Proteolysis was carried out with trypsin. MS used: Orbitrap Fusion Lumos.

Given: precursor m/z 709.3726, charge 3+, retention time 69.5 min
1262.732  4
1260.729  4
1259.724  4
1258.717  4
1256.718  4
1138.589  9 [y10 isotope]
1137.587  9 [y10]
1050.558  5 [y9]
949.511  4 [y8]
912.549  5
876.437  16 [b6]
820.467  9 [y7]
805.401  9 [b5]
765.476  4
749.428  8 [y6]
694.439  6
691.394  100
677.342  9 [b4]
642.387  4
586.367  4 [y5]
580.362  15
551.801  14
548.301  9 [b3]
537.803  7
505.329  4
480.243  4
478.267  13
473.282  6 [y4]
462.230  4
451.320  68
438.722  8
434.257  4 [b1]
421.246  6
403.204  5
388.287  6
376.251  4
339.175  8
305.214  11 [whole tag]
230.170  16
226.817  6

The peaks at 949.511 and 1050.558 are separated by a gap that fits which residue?
Gap 101.047: threonine (T), residue mass 101.048.

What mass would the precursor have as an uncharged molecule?
Using (m/z − 1.00728) × 3, the mass is 2125.096 Da.

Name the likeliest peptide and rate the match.
(+304.21)-EGGEQAISTEAYIALNR [secure, 99%]
Probable co-eluting peptide: (+304.21)-TVHAQNFIFAGSVK(+304.21) [z=3] - y1 451.32, b2 505.33, b3 642.39, y4 694.44, y5 765.48, y6 912.55